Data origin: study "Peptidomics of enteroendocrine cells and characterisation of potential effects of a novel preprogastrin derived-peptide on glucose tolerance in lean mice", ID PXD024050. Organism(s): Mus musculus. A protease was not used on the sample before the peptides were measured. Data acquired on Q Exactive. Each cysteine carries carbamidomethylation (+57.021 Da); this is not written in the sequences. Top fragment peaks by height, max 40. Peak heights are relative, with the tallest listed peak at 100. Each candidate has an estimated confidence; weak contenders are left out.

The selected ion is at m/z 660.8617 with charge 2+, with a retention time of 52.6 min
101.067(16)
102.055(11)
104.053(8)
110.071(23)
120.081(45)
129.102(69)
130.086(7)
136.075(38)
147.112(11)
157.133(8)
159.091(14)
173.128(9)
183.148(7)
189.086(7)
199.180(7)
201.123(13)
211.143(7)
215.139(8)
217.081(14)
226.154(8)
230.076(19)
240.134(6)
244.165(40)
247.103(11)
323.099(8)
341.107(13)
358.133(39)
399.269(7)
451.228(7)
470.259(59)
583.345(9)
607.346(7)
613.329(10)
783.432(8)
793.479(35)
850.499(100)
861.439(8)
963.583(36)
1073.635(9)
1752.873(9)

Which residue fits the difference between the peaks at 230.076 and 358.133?
Taking the difference yields 128.057, in agreement with glutamine (Q), residue mass 128.059.

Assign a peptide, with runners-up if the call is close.
DNQLGPLLPEPK
Reliability: 0.99
Lower-ranked matches: n/a

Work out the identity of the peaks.
102.055: E immonium
129.102: y1-H2O
130.086: y1-NH3
147.112: y1
183.148: int. PL-CO
211.143: int. PL
226.154: y2-H2O
230.076: b2
244.165: y2
341.107: b3-NH3
358.133: b3
470.259: y4
583.345: y5
793.479: y7
850.499: y8
963.583: y9
1073.635: y10-H2O

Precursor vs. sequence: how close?
The error is +0.3 ppm relative to the theoretical m/z of 660.8615.

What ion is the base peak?
The signal at m/z 850.499 is annotated y8: the last 8 residues (GPLLPEPK), charge 1+.